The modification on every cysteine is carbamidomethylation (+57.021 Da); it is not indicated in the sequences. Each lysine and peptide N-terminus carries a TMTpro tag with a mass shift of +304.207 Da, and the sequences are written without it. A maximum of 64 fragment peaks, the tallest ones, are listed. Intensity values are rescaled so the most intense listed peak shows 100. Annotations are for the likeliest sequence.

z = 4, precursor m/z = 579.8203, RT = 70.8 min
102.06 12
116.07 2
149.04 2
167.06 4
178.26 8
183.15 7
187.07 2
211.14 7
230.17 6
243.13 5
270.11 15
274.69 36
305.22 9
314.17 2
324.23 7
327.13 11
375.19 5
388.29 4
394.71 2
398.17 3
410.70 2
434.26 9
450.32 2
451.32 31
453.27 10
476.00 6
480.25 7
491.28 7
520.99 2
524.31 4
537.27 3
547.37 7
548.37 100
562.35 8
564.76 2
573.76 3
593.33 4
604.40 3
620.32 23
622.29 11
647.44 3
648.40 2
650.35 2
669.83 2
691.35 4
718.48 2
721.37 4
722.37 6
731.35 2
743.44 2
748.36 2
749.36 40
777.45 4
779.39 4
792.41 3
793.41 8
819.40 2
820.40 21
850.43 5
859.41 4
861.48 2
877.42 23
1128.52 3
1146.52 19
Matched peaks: 451.32 y1 +K, 548.37 y2 +P, 274.69 y2²⁺, 647.44 y3 +V, 324.23 y3²⁺, 718.48 y4 +A, 434.26 b1 +E, 491.28 b2 +G, 620.32 b3 +E, 749.36 b4 +E, 820.40 b5 +A, 877.42 b6 +G, 1146.52 b9 +PGD, 731.35 b4-H2O, 859.41 b6-H2O, 1128.52 b9-H2O, 721.37 a4, 792.41 a5, 183.15 int(PL-CO), 187.07 int(GE), 211.14 int(PL), 243.13 int(LE), 270.11 int(PGD), 314.17 int(LEA), 327.13 int(GPGD), 453.27 int(PLLE), 480.25 int(PGDPL), 524.31 int(PLLEA), 593.33 int(PGDPLL), 102.06 immonium E, 305.22 cleaved tag
Peptide call: EGEEAGPGDPLLEAVPK (prob. 99%)
Theoretical neutral mass: 2315.2506 Da
Error: +0.6 ppm
Explained intensity: 77%
Backbone bonds with an ion: 11 of 16
From protein: Hsp90 co-chaperone Cdc37 (Cdc37, Q61081)
Order not shown by the fragments: P7-D9, P10-E13

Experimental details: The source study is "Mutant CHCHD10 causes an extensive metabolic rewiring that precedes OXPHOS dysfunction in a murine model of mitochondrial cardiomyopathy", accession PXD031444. Sample origin: Mus musculus. Cleaved with trypsin. MS/MS on Orbitrap Fusion Lumos, fragmentation by HCD.